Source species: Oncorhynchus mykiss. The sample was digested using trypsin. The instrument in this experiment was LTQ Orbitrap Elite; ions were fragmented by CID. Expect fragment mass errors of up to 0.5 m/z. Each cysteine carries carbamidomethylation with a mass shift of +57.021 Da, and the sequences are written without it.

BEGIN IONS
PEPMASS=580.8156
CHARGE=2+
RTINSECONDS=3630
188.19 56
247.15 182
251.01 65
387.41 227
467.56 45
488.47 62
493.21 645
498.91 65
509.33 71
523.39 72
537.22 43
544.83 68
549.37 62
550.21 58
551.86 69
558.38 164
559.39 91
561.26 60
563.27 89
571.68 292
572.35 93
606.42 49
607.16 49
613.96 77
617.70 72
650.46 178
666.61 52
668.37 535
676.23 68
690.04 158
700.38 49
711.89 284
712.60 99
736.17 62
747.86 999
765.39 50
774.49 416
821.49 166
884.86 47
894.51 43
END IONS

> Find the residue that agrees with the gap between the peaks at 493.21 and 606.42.
The spacing of 113.21 matches leucine or isoleucine (L/I), whose residue mass is 113.08.

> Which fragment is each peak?
493.21 [y4+] | 606.42 [y5+ +L] | 774.49 [y7+ +PA] | 387.41 [b4+] | 668.37 [b7+ +PAL] | 765.39 [b8+ +P] | 894.51 [b9+ +E] | 537.22 [b6-H2O+] | 650.46 [b7-H2O+] | 571.68 [parent-H2O++]

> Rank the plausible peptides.
ATLTPALPETF
Probability correct: 99%
Next best: none